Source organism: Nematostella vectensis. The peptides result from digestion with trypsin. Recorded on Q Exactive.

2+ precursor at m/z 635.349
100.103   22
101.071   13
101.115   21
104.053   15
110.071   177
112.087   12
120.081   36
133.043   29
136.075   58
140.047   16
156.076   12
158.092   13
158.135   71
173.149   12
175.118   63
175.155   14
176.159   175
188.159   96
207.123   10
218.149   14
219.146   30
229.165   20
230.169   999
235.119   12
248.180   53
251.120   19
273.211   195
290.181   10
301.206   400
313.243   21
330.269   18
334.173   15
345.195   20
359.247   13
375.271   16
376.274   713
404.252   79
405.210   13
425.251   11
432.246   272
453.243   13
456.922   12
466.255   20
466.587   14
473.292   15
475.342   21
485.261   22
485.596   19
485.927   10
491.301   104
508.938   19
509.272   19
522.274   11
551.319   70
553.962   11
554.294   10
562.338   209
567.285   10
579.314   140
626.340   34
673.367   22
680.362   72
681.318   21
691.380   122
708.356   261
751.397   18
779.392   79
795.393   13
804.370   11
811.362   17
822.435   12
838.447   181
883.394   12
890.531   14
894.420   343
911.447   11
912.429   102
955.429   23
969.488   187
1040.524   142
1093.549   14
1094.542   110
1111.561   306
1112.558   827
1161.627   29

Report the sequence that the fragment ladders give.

The precursor is at m/z 635.349, its charge is 2+, and its neutral mass is 1268.683 Da.

y series, C-terminal end first, starting from the mass of water plus a proton (19.018):
y1 376.274: +357.256 = K(+229.16)
y2 491.301: +115.027 = D
y3 562.338: +71.037 = A
y4 691.380: +129.042 = E
y5 838.447: +147.067 = F
y6 969.488: +131.041 = M
Intact peptide (MH+) less the final y ion: 300.20 = A with the terminal +229.16

The b series is read from the N-terminus and starts from a proton (1.007):
b1 301.206: +300.199 = A with the terminal +229.16
b2 432.246: +131.040 = M
b3 579.314: +147.068 = F
b4 708.356: +129.042 = E
b5 779.392: +71.036 = A
b6 894.420: +115.028 = D
Last b ion to MH+ minus water: 357.26 = K(+229.16)

We match the spectrum to (tmt)-AMFEADK(tmt), calculated mass 1268.684 Da.

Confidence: high
What each peak is: Imm-M at 104.053 | Imm-F at 120.081 | tag ion at 230.169 | a1 at 273.211 | b1 at 301.206 | y1-NH3 at 359.247 | y1 at 376.274 | a2 at 404.252 | b2 at 432.246 | y2-H2O at 473.292 | y2 at 491.301 | a3 at 551.319 | y3 at 562.338 | b3 at 579.314 | precursor-H2O++ at 626.340 | y4-H2O at 673.367 | a4 at 680.362 | y4 at 691.380 | b4 at 708.356 | a5 at 751.397 | b5 at 779.392 | y5 at 838.447 | b6 at 894.420 | y6 at 969.488